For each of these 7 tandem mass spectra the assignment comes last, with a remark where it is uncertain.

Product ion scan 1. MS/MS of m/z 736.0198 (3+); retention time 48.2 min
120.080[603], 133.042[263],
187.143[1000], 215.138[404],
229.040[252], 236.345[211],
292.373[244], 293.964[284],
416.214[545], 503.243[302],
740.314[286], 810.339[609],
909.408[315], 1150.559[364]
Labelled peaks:
m/z 416.214: y_4
m/z 503.243: y_5 +S
m/z 810.339: y_7 +C[Carbamidomethyl]F
m/z 909.408: y_8 +V
m/z 215.138: b_2 +TL
m/z 1150.559: b_11
m/z 187.143: a_2
m/z 120.080: imm F
m/z 133.042: imm C(cam)
Putative IDs:
  TLVDTDHAPVTFVC[Carbamidomethyl]FSPN[Deamidated]GK 80%

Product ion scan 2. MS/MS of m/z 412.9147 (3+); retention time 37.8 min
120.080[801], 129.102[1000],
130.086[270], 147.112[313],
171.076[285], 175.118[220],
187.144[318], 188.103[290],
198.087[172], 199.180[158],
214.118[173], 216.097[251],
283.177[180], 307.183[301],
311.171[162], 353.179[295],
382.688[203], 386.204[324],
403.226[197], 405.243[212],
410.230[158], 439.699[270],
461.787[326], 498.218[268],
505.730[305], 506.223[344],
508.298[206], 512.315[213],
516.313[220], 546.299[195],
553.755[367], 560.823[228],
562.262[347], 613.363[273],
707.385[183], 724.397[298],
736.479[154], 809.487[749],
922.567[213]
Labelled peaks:
m/z 147.112: y_1 +K
m/z 403.226: y_3 +QQ
m/z 516.313: y_4 +L
m/z 613.363: y_5 +P
m/z 307.183: y_5^2
m/z 809.487: y_7 +IT[Dehydrated]
m/z 405.243: y_7^2
m/z 922.567: y_8 +L
m/z 461.787: y_8^2
m/z 512.315: y_9^2 +T
m/z 214.118: b_2 +VN
m/z 129.102: y_1-18
m/z 130.086: y_1-17
m/z 386.204: y_3-17
m/z 560.823: y_10-17^2
m/z 410.230: b_4-18
Putative IDs:
  VNTLIT[Dehydrated]PLQQK 85%

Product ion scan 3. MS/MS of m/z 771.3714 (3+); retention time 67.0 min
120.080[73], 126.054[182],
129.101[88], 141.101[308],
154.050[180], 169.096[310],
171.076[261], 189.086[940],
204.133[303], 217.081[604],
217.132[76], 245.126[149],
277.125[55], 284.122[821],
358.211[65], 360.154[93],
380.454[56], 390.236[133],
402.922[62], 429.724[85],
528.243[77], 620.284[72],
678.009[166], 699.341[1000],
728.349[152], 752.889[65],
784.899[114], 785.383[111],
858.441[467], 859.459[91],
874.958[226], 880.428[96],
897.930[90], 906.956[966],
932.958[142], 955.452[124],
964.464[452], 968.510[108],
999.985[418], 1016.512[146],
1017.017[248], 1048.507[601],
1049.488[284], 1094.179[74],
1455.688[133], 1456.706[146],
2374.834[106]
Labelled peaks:
m/z 204.133: y_2 +GK
m/z 390.236: y_4 +SV
m/z 858.441: y_8
m/z 429.724: y_8^2
m/z 1455.688: y_13
m/z 728.349: y_13^2
m/z 784.899: y_14^2 +I
m/z 906.956: y_16^2 +PF
m/z 964.464: y_17^2 +D
m/z 999.985: y_18^2 +A
m/z 1048.507: y_19^2 +P
m/z 699.341: y_19^3
m/z 217.081: b_2 +SE
m/z 129.101: y_1-18
m/z 752.889: y_14-64^2
m/z 874.958: y_16-64^2
m/z 897.930: y_16-18^2
m/z 955.452: y_17-18^2
m/z 1016.512: y_19-64^2
m/z 189.086: a_2
m/z 141.101: internal PA-28
m/z 169.096: internal PA
m/z 217.132: internal PF-28
m/z 245.126: internal PF
m/z 284.122: internal PAD
m/z 358.211: internal PFI
m/z 360.154: internal DPF
m/z 528.243: internal PADPF
m/z 120.080: imm F
m/z 1017.017: y_19-64^2+i
Putative IDs:
  SEPADPFISLLM[Oxidation]DPLEESVGK plus a sodium ion in place of a proton (+21.982 Da), site not determined 40%

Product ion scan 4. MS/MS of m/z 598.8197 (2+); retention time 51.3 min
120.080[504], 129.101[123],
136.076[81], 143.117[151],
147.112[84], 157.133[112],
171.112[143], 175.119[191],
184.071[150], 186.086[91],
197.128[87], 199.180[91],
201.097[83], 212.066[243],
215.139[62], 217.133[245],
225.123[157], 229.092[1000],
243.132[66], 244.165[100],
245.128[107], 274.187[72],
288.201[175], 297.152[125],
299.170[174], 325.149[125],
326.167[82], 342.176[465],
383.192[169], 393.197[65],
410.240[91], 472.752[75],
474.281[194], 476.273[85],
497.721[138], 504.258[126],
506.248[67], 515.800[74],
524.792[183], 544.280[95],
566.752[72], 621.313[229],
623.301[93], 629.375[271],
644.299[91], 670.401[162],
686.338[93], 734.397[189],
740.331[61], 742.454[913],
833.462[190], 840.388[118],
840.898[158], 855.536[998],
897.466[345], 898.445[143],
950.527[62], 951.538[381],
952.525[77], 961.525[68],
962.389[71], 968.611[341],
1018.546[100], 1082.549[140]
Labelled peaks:
m/z 175.119: y_1 +R
m/z 288.201: y_2 +L
m/z 474.281: y_3 +W
m/z 621.313: y_4 +M[Oxidation]
m/z 734.397: y_5 +L
m/z 897.466: y_6 +Y
m/z 1082.549: y_8 +GQ
m/z 171.112: b_2 +LG
m/z 299.170: b_3 +Q
m/z 670.401: y_5-64
m/z 833.462: y_6-64
m/z 961.525: y_7-64
m/z 1018.546: y_8-64
m/z 143.117: a_2
m/z 136.076: imm Y
Putative IDs:
  LGQYLM[Oxidation]WLR picked at isotope +1 98%

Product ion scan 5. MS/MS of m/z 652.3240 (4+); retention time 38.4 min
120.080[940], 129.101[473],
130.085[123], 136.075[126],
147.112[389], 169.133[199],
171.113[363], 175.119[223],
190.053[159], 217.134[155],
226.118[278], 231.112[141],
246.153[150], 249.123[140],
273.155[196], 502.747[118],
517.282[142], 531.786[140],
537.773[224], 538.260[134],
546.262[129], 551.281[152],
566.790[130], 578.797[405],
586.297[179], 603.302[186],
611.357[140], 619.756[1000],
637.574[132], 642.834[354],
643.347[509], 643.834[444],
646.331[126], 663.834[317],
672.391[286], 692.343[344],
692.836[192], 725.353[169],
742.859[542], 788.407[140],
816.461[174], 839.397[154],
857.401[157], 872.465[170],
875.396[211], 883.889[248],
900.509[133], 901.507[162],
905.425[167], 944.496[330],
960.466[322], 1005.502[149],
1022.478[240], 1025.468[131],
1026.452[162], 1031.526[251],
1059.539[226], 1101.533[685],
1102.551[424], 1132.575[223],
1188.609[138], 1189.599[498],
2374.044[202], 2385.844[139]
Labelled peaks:
m/z 147.112: y_1 +K
m/z 905.425: y_8
m/z 502.747: y_9^2 +V
m/z 1101.533: y_10 +P
m/z 551.281: y_10^2
m/z 663.834: y_12^2 +PQ
m/z 692.343: y_13^2 +G
m/z 742.859: y_14^2 +T
m/z 546.262: b_5
m/z 875.396: b_8 +LES
m/z 1022.478: b_9 +F
m/z 129.101: y_1-18
m/z 130.085: y_1-17
m/z 226.118: b_2-18
m/z 857.401: b_8-18
m/z 120.080: imm F
Putative IDs:
  DKSNTLESFVTGPQPVEEADEKGK picked at isotope +1 90%

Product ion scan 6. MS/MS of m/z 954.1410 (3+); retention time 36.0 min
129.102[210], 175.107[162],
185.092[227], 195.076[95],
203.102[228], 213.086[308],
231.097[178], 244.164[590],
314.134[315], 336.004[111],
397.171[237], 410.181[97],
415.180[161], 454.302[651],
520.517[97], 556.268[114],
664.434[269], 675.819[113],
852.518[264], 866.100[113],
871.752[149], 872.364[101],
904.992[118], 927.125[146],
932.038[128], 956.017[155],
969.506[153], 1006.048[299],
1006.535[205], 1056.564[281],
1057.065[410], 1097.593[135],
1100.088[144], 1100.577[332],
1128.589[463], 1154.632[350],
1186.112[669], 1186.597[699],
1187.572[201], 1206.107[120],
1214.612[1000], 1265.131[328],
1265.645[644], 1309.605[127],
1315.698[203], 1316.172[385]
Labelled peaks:
m/z 244.164: y_2 +PK
m/z 454.302: y_4 +PL
m/z 664.434: y_6 +PI
m/z 852.518: y_8 +ST
m/z 1154.632: y_12
m/z 904.992: y_18^2
m/z 1006.048: y_20^2 +TT
m/z 1056.564: y_21^2 +T
m/z 1100.088: y_22^2 +S
m/z 1128.589: y_23^2 +G
m/z 1186.112: y_24^2 +N[Deamidated]
m/z 1214.612: y_25^2 +G
m/z 1265.131: y_26^2 +T
m/z 231.097: b_2 +ET
m/z 1309.605: b_13
m/z 129.102: y_1-18
m/z 1206.107: y_25-17^2
m/z 213.086: b_2-18
m/z 314.134: b_3-18
m/z 415.180: b_4-18
m/z 203.102: a_2
m/z 185.092: internal PS
m/z 1057.065: y_21^2+i
Putative IDs:
  ETTTGN[Deamidated]GSTTTTRPSNVGSSASTPIPLPK 98%

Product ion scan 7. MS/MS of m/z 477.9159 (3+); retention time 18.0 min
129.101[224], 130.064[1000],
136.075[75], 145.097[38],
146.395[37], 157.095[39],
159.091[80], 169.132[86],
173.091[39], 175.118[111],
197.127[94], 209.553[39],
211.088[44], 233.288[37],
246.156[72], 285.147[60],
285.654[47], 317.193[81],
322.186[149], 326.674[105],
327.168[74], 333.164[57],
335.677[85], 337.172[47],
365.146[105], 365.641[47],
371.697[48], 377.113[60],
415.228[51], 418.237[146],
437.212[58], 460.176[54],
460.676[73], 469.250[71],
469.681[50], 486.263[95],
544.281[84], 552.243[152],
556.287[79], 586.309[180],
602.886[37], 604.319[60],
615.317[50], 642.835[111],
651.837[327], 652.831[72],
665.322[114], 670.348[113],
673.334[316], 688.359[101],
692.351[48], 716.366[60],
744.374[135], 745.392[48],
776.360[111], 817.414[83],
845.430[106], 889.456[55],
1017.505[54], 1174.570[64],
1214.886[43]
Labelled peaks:
m/z 175.118: y_1 +R
m/z 246.156: y_2 +A
m/z 317.193: y_3 +A
m/z 418.237: y_4 +T
m/z 604.319: y_5 +W
m/z 673.334: y_6 +S[Dehydrated]
m/z 337.172: y_6^2
m/z 744.374: y_7 +A
m/z 845.430: y_8 +T
m/z 1017.505: y_10 +AT
m/z 415.228: b_4
m/z 486.263: b_5 +A
m/z 688.359: b_7 +TT
m/z 586.309: y_5-18
m/z 670.348: b_7-18
m/z 335.677: b_7-18^2
m/z 716.366: parent^2
m/z 159.091: imm W
Putative IDs:
  KSAQATTAS[Dehydrated]WTAAR 85%

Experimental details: The sample material stems from Caenorhabditis elegans. Recorded for this sample: material: embryos; treatment: heat stress (26 °C); extract: GFP-Trap immunoprecipitation. For digestion, trypsin was used. Note that the data were acquired on Orbitrap Exploris 480 with HCD fragmentation.